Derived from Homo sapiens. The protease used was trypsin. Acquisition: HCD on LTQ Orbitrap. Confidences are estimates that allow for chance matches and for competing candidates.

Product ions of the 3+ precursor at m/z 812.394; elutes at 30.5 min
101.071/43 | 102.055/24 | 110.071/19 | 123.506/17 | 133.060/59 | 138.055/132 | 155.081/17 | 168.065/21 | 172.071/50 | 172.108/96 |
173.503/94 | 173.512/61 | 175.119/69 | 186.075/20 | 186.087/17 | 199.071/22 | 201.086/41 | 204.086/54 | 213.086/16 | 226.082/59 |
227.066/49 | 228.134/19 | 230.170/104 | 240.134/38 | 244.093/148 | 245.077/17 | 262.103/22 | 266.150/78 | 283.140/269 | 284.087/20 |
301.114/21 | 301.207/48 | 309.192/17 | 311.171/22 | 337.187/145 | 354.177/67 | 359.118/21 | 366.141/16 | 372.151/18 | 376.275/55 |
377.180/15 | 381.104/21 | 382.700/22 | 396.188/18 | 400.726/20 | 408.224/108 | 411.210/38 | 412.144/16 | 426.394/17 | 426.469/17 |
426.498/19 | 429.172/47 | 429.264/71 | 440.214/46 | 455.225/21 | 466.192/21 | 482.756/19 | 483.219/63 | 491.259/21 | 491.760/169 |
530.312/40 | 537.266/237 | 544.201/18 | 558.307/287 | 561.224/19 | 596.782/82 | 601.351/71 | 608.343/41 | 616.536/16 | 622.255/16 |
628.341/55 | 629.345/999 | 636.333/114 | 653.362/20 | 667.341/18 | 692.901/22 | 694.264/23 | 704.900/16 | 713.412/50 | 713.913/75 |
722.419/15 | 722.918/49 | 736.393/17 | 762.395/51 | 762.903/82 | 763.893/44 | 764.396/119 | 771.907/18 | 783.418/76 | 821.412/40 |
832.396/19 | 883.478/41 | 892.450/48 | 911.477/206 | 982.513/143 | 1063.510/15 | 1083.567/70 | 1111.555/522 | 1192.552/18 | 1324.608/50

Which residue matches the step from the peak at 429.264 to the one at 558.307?
Measured gap 129.043 versus residue mass 129.043: a match to glutamate (E).

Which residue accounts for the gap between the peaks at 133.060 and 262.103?
For a gap of 129.043, the match is glutamate (E), with residue mass 129.043.

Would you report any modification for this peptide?
Yes. On the peptide: a TMT 6/10/11-plex tag on the N-terminus.

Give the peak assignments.
* 101.071 = imm Q
* 102.055 = imm E
* 133.060 = y1
* 155.081 = int PG
* 172.071 = int GN
* 186.087 = int GQ
* 201.086 = int EA
* 228.134 = int VQ
* 230.170 = tag ion
* 240.134 = int PAA
* 244.093 = y2-H2O
* 245.077 = y2-NH3
* 262.103 = y2
* 266.150 = int PPA
* 283.140 = int PGQ
* 301.114 = int GNE
* 301.207 = b1
* 311.171 = int PAAA
* 337.187 = int PPAA
* 354.177 = int APGQ
* 359.118 = y3-NH3
* 372.151 = int AGNE
* 408.224 = int PPAAA
* 429.264 = b2
* 440.214 = int PAAAE
* 483.219 = int PGQAE
* 530.312 = a3
* 537.266 = int PPAAAE
* 544.201 = y6-NH3
* 558.307 = b3
* 561.224 = y6
* 601.351 = a4
* 629.345 = b4
* 783.418 = b6
* 883.478 = a7
* 911.477 = b7
* 982.513 = b8
* 1083.567 = a9
* 1111.555 = b9
* 1324.608 = y14

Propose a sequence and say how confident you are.
[+229.1629]-AQEAPGQAEPPAAAEVQGAGNEN
Confidence: very high

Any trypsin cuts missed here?
No.

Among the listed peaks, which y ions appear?
y1, y2, y6 and y14.